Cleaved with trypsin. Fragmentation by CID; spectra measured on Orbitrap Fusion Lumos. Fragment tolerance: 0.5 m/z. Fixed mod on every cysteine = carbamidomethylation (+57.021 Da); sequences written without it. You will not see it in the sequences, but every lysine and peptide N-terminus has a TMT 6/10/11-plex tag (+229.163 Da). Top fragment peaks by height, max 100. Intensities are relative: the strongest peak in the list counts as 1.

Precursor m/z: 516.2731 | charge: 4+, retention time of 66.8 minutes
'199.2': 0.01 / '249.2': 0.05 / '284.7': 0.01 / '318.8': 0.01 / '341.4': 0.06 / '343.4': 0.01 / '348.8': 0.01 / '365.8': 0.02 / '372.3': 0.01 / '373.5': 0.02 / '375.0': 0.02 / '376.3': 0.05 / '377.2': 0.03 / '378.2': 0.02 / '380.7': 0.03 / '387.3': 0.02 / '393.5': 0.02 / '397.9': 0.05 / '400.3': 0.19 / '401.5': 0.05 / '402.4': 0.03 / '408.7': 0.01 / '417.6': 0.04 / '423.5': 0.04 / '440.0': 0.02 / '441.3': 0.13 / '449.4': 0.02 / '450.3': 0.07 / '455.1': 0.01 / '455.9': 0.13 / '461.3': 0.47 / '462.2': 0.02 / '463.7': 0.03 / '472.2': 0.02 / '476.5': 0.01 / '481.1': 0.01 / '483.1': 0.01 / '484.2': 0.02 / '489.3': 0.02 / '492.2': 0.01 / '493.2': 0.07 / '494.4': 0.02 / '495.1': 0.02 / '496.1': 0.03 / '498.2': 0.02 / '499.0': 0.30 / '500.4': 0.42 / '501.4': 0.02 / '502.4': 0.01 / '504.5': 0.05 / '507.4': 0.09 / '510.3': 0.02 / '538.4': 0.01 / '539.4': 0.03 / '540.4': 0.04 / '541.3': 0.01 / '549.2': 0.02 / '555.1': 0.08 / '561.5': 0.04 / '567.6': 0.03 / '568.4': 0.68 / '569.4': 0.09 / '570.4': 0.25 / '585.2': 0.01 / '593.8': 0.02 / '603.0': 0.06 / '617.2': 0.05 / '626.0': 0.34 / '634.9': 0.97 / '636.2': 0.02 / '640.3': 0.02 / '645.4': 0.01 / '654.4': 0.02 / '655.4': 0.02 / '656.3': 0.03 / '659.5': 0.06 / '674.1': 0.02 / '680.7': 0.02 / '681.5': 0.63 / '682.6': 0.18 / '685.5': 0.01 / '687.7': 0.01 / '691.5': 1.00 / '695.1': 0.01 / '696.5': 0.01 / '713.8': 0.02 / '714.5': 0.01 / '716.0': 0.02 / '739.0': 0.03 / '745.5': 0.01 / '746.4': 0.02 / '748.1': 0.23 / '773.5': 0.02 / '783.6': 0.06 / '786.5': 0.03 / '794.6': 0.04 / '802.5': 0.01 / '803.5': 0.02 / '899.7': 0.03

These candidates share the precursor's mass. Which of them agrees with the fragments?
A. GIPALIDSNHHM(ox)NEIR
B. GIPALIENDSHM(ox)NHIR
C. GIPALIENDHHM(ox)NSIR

Answer: C, GIPALIENDHHM(ox)NSIR.

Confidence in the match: confident
Peaks accounted for: b2 at 400.3 | b2 M+1 at 401.5 | y7++ at 455.9 | y11+++ at 461.3 | y4 at 489.3 | y12+++ at 499.0 | b4 at 568.4 | b4 M+1 at 569.4 | y9++ at 570.4 | y10-H2O++ at 626.0 | y10++ at 634.9 | b5 at 681.5 | b5 M+1 at 682.6 | y11++ at 691.5 | y12++ at 748.1 | y13++ at 783.6 | b6 at 794.6